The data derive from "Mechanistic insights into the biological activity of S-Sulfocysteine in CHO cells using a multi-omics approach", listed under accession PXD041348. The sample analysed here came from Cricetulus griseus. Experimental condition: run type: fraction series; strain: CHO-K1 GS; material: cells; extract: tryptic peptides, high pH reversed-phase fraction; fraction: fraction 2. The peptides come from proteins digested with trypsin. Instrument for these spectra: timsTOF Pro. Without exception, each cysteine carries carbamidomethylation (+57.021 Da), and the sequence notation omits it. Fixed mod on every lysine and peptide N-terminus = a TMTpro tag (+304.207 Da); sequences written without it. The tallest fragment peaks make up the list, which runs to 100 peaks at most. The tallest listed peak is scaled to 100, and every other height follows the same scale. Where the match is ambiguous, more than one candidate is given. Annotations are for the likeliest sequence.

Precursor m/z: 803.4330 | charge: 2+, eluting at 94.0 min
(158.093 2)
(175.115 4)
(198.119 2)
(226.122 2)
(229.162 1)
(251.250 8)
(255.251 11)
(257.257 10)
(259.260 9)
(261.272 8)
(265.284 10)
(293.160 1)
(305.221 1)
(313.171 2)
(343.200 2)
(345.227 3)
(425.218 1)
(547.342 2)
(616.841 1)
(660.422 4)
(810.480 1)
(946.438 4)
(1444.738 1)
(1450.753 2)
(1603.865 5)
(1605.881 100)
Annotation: {"345.227": "y3", "946.438": "y8", "547.342": "b2", "660.422": "b3", "158.093": "y1-NH3"}
Possible identities:
1. ELLPQECSIGR (good)
Modified residues: only the fixed ones
Elemental formula: C62[13C]7H117N17[15N]2O22S
Calculated monoisotopic mass: 1604.8517 Da
Precursor error: -0.1 ppm
Matched intensity: 8%
Observed mass: 1604.851 Da